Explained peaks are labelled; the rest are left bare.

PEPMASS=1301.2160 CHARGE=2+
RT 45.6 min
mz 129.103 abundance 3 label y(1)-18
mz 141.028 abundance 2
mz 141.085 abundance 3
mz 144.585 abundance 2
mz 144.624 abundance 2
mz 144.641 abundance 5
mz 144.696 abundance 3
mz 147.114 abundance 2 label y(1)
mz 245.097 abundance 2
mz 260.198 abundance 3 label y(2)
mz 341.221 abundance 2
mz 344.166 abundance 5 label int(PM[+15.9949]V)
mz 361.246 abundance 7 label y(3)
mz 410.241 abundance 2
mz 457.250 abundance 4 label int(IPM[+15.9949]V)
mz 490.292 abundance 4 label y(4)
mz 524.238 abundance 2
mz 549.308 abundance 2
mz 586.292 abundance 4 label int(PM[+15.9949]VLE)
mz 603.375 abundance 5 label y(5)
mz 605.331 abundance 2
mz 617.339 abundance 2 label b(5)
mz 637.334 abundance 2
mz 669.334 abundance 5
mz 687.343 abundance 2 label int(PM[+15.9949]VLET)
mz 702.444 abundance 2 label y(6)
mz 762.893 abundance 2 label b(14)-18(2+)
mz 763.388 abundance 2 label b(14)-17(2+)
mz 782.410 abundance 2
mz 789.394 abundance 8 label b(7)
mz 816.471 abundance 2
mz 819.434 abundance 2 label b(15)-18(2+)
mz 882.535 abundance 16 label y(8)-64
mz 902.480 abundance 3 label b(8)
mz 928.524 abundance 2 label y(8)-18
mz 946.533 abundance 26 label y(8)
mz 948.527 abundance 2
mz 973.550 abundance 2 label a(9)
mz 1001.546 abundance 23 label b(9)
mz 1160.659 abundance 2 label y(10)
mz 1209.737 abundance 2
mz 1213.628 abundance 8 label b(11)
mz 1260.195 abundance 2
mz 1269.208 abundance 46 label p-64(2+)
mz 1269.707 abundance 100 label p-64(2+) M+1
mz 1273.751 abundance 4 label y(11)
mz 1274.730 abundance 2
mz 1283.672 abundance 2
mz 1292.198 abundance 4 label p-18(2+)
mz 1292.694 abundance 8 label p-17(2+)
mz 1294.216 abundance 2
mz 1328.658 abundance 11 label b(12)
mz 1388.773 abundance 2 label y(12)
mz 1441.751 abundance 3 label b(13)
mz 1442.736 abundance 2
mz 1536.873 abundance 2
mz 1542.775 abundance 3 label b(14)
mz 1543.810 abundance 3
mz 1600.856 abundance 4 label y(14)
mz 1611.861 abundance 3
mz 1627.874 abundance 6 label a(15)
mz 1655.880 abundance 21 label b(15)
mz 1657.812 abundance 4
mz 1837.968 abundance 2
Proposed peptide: AFIERGDLVPDDITIPM[+15.9949]VLETLK, good, 90%
Modifications: oxidation on M17
Theoretical neutral mass: 2600.3771 Da
Precursor error: +15.5 ppm
Bonds covered: 15 of 22
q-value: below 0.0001
Taxon: Nitratidesulfovibrio vulgaris
Precursor neutral mass: 2600.417 Da

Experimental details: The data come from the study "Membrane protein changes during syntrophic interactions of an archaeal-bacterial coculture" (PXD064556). The study covers Nitratidesulfovibrio vulgaris str. Hildenborough and Methanococcus maripaludis S2. Conditions of this sample: material: whole cells; medium: CCMA medium, anaerobic, 37 °C; time: stationary phase. Digestion of the proteins employed trypsin. These are HCD spectra acquired on Orbitrap Exploris 480.